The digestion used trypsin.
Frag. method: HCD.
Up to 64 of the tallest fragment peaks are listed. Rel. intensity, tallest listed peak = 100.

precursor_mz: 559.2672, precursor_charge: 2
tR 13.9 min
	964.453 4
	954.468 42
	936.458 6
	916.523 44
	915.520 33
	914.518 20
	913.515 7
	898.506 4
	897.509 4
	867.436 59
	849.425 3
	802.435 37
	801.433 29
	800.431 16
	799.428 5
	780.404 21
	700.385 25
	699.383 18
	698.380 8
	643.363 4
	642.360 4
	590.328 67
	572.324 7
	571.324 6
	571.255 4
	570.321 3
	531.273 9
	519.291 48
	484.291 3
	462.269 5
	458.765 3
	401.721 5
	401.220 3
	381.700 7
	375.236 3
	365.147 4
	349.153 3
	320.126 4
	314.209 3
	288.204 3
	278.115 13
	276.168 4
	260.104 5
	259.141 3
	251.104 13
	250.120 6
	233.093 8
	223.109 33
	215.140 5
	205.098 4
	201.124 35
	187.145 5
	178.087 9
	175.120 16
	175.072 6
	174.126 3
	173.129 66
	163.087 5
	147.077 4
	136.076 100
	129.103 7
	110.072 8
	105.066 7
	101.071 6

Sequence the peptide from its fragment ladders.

With m/z 559.2672 and charge 2+, the precursor has a neutral mass of 1116.520 Da.

In the y series, reading runs from the C-terminus and begins at water plus a proton (19.018):
y1 175.120: +156.102 = R
y2 276.168: +101.048 = T
y3 375.236: +99.068 = V
y4 462.269: +87.033 = S
y5 519.291: +57.022 = G
y6 590.328: +71.037 = A
y7 780.404: +190.076 = W(+3.99)
y8 867.436: +87.032 = S
y9 954.468: +87.032 = S
Between the last y ion and the whole peptide (MH+): 163.06 = Y

Match: YSSW(+3.99)AGSVTR, calculated mass 1116.520 Da.

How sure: good, 90%
What each peak is:
136.08  imm(Y)
147.08  int SS-CO
173.13  int VT-CO
175.07  int SS
175.12  y1
201.12  int VT
223.11  a2
233.09  b2-H2O
250.12  int SW(+3.99)-CO
251.10  b2
259.14  y2-NH3
260.10  int SW(+3.99)-H2O
276.17  y2
278.12  int SW(+3.99)
320.13  b3-H2O
349.15  int SW(+3.99)A
365.15  int SSW(+3.99)
375.24  y3
381.70  y7-H2O++
462.27  y4
519.29  y5
590.33  y6
780.40  y7
849.43  y8-H2O
867.44  y8
936.46  y9-H2O
954.47  y9